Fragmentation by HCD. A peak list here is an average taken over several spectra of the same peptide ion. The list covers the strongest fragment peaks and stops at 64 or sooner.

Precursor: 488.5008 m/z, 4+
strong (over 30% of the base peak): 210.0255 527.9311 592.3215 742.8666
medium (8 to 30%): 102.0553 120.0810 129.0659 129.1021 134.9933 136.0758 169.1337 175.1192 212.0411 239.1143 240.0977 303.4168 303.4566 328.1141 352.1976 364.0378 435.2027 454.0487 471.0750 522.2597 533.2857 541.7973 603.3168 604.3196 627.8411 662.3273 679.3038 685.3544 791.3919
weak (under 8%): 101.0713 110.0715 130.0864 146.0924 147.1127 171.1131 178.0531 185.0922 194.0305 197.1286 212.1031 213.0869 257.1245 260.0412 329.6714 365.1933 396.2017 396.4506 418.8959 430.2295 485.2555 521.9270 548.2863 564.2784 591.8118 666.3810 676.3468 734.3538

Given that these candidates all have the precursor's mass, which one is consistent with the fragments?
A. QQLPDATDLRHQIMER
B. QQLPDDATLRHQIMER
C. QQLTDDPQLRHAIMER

The answer is QQLPDDATLRHQIMER, option B. b and y ions with a match: 11 for A, 14 for B and 6 for C.

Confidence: almost certain, 99%
Marked peaks: 101.0713 (a1), 102.0553 (imm. E), 110.0715 (imm. H), 175.1192 (y1), 185.0922 (internal-PD-28), 213.0869 (internal-PD), 239.1143 (b2-18), 240.0977 (b2-17), 257.1245 (b2), 328.1141 (internal-PDD), 329.6714 (y5-18^2+), 352.1976 (b3-18), 396.2017 (y13^4+), 396.4506 (y13^4+ 13C), 418.8959 (y10^3+), 435.2027 (y3), 485.2555 (y7^2+), 527.9311 (y13^3+), 533.2857 (y8-17^2+), 541.7973 (y8^2+), 548.2863 (y4), 564.2784 (b5-18), 592.3215 (y9^2+), 627.8411 (y10^2+), 676.3468 (y5), 679.3038 (b6-18), 685.3544 (y11^2+), 734.3538 (y12-17^2+), 742.8666 (y12^2+), 791.3919 (y13^2+)